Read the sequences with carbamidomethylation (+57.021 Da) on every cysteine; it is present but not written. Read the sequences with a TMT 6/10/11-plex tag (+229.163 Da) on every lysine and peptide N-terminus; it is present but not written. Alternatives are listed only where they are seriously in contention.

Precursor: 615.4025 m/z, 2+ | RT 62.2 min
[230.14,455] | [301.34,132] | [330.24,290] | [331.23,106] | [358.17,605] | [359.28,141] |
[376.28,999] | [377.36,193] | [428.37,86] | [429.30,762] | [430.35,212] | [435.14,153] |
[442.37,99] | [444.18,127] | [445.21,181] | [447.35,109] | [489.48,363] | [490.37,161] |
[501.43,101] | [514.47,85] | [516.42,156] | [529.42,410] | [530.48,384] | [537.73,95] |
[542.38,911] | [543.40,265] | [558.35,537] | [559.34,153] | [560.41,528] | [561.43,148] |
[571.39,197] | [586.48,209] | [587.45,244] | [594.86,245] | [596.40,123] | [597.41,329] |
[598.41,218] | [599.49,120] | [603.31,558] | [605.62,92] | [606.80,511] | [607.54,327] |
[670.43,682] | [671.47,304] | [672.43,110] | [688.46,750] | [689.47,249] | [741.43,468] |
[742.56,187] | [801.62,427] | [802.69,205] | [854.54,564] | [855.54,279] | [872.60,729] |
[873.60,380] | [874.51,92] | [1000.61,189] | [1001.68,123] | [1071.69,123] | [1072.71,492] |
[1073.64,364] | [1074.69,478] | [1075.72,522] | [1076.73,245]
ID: QAIQAIK
Probability: 99%
PTMs: only the fixed ones; Chemical formula: C50[13C]8H102N12[15N]2O14; Mass error: -0.4 ppm; Explained intensity: 53%; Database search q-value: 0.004; Taxon: Synechococcus sp.; Residues the ladder does not order: none
Ion assignments:
  330.24 a1
  358.17 b1
  376.28 y1
  377.36 y1+i
  429.30 b2
  430.35 b2+i
  489.48 y2
  490.37 y2+i
  514.47 a3
  542.38 b3
  560.41 y3
  561.43 y3+i
  606.80 precursor-H2O(2+)
  670.43 b4
  671.47 b4+i
  688.46 y4
  689.47 y4+i
  741.43 b5
  742.56 b5+i
  801.62 y5
  802.69 y5+i
  854.54 b6
  872.60 y6
  873.60 y6+i

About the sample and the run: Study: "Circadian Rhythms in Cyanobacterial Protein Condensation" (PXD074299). The sample was prepared from Synechococcus elongatus PCC 7942 = FACHB-805. Recorded for this sample: strain: PCC 7942; time: dusk; extract: soluble supernatant fraction. For digestion, trypsin was used. Precursors were fragmented using CID; instrument: Orbitrap Fusion Lumos. The fragment scans are low resolution (about ±0.5 m/z).